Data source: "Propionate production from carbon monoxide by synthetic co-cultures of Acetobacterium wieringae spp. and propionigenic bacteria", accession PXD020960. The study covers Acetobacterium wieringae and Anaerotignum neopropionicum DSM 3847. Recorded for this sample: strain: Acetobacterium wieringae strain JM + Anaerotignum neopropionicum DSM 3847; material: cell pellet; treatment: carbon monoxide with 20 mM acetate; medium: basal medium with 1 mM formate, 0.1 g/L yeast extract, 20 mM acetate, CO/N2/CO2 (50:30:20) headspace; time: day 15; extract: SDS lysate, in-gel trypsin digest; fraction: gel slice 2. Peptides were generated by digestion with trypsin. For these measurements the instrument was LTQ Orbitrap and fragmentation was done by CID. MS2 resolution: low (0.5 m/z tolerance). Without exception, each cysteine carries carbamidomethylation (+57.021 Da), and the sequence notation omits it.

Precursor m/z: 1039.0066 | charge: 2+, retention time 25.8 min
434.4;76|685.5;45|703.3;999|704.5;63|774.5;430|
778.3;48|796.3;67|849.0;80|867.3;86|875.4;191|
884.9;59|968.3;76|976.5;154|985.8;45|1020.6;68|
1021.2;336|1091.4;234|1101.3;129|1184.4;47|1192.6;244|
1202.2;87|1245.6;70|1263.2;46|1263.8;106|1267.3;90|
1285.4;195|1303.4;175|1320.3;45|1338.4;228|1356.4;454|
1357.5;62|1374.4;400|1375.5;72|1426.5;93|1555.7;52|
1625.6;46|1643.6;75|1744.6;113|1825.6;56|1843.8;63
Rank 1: ATTTFEYATDTTAPTATVSK
Confidence: high
Modified residues: none
Calculated mass: 2075.9899 Da
Matched intensity: 83%
Cleavages seen: 12 of 19
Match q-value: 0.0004
Organism: Acetobacterium wieringae
Peak assignments: 434.4 y4, 703.3 y7, 704.5 y7 isotope, 774.5 y8, 778.3 y15++, 796.3 b7-H2O, 867.3 b8-H2O, 875.4 y9, 968.3 b9-H2O, 976.5 y10, 1091.4 y11, 1101.3 b10, 1184.4 b11-H2O, 1192.6 y12, 1202.2 b11, 1245.6 y13-H2O, 1263.8 y13, 1285.4 b12-H2O, 1303.4 b12, 1356.4 b13-H2O, 1357.5 b13-H2O isotope, 1374.4 b13, 1375.5 b13 isotope, 1426.5 y14, 1555.7 y15, 1625.6 b16-H2O, 1643.6 b16, 1744.6 b17, 1825.6 b18-H2O, 1843.8 b18